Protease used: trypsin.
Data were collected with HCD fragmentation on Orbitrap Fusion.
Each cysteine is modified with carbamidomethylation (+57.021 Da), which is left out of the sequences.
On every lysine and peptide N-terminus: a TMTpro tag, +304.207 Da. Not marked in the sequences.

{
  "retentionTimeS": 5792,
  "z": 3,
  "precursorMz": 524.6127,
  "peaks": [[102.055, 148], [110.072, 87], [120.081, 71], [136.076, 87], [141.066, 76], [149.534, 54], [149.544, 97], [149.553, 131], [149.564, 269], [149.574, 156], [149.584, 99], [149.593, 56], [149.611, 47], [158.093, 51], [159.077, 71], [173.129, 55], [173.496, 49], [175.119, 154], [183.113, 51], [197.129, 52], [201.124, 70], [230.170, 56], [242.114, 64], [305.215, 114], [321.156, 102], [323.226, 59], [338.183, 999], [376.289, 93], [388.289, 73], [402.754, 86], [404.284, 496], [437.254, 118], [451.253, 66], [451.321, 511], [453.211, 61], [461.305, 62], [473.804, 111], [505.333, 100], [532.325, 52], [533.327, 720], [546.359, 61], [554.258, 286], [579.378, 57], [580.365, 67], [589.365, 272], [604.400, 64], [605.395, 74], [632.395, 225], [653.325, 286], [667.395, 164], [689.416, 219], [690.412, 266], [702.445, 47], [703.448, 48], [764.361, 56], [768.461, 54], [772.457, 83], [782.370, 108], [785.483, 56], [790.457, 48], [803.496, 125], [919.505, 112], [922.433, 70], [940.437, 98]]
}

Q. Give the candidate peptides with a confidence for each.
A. VEVGTEVTDYR
Assignment confidence: 99%

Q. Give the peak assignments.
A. 102.055 [immonium E] | 136.076 [immonium Y] | 141.066 [GT-H2O internal] | 158.093 [y_1-NH3] | 159.077 [GT internal] | 173.129 [VT-CO internal] | 175.119 [y_1] | 183.113 [VT-H2O internal] | 201.124 [VT internal] | 305.215 [cleaved tag] | 321.156 [y_2-NH3] | 338.183 [y_2] | 376.289 [a_1] | 404.284 [b_1] | 453.211 [y_3] | 505.333 [a_2] | 533.327 [b_2] | 554.258 [y_4] | 604.400 [a_3] | 632.395 [b_3] | 653.325 [y_5] | 689.416 [b_4] | 764.361 [y_6-H2O] | 772.457 [b_5-H2O] | 782.370 [y_6] | 790.457 [b_5] | 919.505 [b_6] | 922.433 [y_8-H2O] | 940.437 [y_8]
Probable co-eluting peptide: VGQITVSEK, 3+, precursor 523.66. Ions: 451.321 [y_1] | 461.305 [b_2] | 580.365 [y_2] | 589.365 [b_3] | 667.395 [y_3] | 702.445 [b_4] | 803.496 [b_5]